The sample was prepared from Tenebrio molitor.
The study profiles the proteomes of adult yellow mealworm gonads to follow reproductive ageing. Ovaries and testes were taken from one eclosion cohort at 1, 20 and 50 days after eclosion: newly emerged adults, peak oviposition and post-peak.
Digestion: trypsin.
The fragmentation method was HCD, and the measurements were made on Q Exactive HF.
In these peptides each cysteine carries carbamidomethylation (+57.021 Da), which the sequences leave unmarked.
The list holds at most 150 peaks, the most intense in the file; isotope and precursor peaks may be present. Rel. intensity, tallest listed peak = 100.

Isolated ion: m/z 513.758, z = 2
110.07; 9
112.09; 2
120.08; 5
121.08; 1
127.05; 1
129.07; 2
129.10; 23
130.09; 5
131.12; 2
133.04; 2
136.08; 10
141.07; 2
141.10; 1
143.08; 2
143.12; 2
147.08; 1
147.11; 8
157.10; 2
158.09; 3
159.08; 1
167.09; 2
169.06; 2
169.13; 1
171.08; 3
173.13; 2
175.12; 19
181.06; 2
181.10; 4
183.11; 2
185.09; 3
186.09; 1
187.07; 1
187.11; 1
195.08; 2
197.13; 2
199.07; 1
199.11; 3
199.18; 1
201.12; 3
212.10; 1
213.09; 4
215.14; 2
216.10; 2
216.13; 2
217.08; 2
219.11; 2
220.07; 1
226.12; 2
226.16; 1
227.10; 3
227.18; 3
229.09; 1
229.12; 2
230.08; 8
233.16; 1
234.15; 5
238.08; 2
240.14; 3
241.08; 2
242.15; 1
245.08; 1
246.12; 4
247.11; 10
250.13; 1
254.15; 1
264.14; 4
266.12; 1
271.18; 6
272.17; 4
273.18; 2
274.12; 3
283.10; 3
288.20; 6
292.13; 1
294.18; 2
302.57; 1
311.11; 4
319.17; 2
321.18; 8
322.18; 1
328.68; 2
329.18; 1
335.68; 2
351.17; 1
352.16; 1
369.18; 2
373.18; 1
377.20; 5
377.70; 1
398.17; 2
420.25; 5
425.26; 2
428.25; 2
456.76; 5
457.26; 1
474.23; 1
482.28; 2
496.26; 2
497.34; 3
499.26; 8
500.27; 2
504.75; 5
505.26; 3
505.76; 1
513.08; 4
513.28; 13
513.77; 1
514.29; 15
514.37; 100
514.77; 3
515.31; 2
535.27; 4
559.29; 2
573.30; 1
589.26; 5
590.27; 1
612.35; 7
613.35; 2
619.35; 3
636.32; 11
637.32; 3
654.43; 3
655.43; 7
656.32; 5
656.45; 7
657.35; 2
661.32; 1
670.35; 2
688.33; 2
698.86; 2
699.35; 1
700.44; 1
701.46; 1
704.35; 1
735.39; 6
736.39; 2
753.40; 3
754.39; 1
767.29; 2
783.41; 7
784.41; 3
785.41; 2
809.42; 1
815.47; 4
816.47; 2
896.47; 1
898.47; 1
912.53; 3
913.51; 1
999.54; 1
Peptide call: QYVTDVSSK
Match confidence: 99%
Theoretical neutral mass: 1025.5029 Da
Matched intensity: 21%
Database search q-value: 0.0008
From protein: Uncharacterized protein (GEV33_011955, A0A8J6HAQ1)
Protein's organism: Tenebrio molitor
Order not shown by the fragments: Q1-Y2
Identified fragments: y1 147.11, y2 234.15, y3 321.18, y4 420.25, y5 535.27, y6 636.32, y7 735.39, b2 292.13, y1-H2O 129.10, y1-NH3 130.09, y2-H2O 216.13, b2-H2O 274.12, b4-H2O 474.23, b5-H2O 589.26, b6-H2O 688.33, a2 264.14, precursor-H2O++ 504.75, Y immonium 136.08, y3 isotope 322.18, precursor-H2O++ isotope 505.26, precursor-H2O++ 2nd isotope 505.76, b5-H2O isotope 590.27, y6 isotope 637.32, y7 isotope 736.39